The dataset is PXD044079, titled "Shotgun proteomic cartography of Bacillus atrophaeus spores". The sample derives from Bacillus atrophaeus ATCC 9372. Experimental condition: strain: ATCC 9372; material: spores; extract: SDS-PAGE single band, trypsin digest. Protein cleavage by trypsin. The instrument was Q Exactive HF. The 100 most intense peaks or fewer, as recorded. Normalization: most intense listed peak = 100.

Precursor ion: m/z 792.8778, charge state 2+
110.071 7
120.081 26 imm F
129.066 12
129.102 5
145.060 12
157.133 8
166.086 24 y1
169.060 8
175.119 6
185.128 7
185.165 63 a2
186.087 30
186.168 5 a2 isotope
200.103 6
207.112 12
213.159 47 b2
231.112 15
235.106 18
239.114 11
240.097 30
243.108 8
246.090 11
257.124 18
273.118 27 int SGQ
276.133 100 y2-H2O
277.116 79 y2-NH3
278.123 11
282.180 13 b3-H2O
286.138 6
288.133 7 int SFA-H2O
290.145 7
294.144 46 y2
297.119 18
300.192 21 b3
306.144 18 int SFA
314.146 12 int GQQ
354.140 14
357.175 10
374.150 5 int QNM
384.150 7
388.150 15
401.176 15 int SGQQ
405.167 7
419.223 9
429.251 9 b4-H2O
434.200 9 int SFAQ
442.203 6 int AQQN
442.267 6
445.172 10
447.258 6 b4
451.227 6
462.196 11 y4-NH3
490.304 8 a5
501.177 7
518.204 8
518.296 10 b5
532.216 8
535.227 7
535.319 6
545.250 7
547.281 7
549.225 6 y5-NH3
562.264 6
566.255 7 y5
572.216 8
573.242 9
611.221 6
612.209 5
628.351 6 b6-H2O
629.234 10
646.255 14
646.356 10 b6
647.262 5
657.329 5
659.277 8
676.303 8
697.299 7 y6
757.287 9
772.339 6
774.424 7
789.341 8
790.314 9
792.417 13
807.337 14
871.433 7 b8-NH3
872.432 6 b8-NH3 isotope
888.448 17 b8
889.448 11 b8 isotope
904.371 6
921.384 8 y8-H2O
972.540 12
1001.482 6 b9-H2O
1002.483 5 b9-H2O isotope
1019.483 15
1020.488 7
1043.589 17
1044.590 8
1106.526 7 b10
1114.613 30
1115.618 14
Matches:
1. LVSFAQQNMSGQQF, 99%
Precursor error: +0.5 ppm
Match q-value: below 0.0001
Neutral mass: 1583.741 Da